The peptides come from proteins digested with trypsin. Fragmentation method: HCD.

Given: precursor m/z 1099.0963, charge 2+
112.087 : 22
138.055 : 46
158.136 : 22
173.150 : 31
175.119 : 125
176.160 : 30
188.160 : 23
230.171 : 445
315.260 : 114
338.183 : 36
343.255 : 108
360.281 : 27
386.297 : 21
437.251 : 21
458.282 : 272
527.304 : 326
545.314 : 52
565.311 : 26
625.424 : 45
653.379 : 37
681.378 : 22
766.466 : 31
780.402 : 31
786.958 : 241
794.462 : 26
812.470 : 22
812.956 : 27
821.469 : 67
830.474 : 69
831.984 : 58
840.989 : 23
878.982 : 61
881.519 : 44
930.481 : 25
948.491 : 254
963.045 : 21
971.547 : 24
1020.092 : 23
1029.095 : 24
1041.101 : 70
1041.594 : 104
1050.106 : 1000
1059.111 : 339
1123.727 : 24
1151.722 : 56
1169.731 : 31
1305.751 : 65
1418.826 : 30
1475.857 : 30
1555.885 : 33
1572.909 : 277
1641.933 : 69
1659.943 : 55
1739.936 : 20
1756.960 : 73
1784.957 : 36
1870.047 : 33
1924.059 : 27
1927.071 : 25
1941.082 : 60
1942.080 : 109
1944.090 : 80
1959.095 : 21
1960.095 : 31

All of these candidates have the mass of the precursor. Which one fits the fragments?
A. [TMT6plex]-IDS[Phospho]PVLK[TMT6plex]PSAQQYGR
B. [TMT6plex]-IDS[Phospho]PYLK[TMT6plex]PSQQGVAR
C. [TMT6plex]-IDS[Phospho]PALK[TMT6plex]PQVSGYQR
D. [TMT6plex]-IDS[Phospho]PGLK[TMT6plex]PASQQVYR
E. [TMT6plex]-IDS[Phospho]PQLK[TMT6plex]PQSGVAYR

Choice D ([TMT6plex]-IDS[Phospho]PGLK[TMT6plex]PASQQVYR).

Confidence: confident
Annotation: 112.087 imm(R-NH3) | 175.119 y1 | 230.171 intact tag | 315.260 a1 | 338.183 y2 | 343.255 b1 | 437.251 y3 | 458.282 b2 | 527.304 b3-H3PO4 | 565.311 y4 | 625.424 int(PGLK[TMT6plex]) | 653.379 y9 2+ | 681.378 b5-H3PO4 | 780.402 y6 | 786.958 y12 2+ | 794.462 b6-H3PO4 | 821.469 y13-H3PO4 2+ | 831.984 b12-H3PO4 2+ | 878.982 y14-H3PO4 2+ | 881.519 b13-H3PO4 2+ | 930.481 y8-H2O | 948.491 y8 | 963.045 b14-H3PO4 2+ | 1050.106 prec-H3PO4 2+ | 1151.722 b7-H3PO4 | 1305.751 y9 | 1418.826 y10 | 1475.857 y11 | 1555.885 y12-NH3 | 1572.909 y12 | 1641.933 y13-H3PO4 | 1756.960 y14-H3PO4